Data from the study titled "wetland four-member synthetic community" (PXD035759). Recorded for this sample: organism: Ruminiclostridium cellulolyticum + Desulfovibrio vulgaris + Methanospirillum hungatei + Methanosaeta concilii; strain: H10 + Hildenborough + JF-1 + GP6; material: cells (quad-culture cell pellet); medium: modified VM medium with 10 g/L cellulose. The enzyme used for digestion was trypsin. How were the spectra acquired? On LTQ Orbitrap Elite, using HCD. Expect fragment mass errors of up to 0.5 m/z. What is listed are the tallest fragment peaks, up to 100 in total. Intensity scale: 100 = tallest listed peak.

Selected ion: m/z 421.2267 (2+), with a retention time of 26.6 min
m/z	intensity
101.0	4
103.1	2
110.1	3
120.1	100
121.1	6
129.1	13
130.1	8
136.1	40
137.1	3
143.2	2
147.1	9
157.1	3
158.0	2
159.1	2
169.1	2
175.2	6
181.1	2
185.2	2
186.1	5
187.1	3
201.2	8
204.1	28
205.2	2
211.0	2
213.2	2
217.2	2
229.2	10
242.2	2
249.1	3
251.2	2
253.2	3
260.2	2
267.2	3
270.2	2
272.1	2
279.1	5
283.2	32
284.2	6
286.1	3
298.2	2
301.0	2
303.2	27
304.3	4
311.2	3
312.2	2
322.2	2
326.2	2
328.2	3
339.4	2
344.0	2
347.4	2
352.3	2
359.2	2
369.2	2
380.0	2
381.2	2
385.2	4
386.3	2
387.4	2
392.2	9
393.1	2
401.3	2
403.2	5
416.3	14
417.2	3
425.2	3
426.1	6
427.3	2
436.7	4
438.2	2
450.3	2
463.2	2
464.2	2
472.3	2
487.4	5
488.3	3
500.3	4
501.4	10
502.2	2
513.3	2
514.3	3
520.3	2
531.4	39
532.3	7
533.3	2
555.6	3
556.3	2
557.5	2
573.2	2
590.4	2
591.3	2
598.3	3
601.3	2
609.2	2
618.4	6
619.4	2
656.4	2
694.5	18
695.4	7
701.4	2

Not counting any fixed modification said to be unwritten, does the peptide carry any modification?
No reportable modification.

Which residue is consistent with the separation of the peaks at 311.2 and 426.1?
The spacing of 114.9 matches aspartate (D), whose residue mass is 115.0.

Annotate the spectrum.
y1 = 147.1, y2 = 204.1, y3 = 303.2, y4 = 416.3, y5 = 531.4, y6 = 694.5, b2 = 311.2, b3 = 426.1, y1-H2O = 129.1, y2-H2O = 186.1, y3-NH3 = 286.1, y5-NH3 = 514.3, a2 = 283.2, immonium Y = 136.1, y4 iso1 = 417.2, b3 iso1 = 427.3, y5 iso1 = 532.3

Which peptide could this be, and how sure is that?
FYDIVGK - secure

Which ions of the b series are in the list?
b2 and b3.

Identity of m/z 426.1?
It is b3 at m/z 426.1: the first 3 residues (FYD), charge 1+.